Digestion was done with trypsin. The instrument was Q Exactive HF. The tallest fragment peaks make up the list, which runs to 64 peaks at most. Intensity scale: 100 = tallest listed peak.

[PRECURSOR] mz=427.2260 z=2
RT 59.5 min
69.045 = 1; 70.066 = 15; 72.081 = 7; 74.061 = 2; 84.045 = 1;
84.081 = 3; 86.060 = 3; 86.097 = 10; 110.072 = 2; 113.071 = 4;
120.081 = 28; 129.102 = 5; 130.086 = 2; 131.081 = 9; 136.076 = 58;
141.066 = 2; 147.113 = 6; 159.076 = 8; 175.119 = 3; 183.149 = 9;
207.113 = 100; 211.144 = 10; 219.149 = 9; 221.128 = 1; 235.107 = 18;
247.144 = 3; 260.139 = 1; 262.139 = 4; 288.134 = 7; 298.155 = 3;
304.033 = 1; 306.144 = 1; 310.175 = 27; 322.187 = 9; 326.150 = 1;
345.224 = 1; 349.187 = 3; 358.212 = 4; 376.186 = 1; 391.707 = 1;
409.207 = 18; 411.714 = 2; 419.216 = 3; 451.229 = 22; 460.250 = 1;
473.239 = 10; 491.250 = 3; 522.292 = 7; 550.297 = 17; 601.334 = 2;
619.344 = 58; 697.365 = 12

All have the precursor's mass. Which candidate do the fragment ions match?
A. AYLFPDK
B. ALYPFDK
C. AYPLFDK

Answer: C
Matches (b and y ions) = 6 for A, 4 for B and 8 for C.

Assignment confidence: near certain, 99%
What each peak is:
mz,ion
147.113,y1
262.139,y2
409.207,y3
522.292,y4
619.344,y5
310.175,y5++
391.707,y6++
235.107,b2
129.102,y1-H2O
130.086,y1-NH3
601.334,y5-H2O
207.113,a2
183.149,internal-PL-CO
211.144,internal-PL
358.212,internal-PLF
376.186,internal-LFD
473.239,internal-PLFD
70.066,imm(P)
84.081,imm(K-NH3)
86.097,imm(L/I)
120.081,imm(F)
136.076,imm(Y)
Likely interfering peptide: GTFVEFR [z=2] - b2 159.076, y1 175.119, b3 306.144, y2 322.187, y3 451.229, y4 550.297, y5 697.365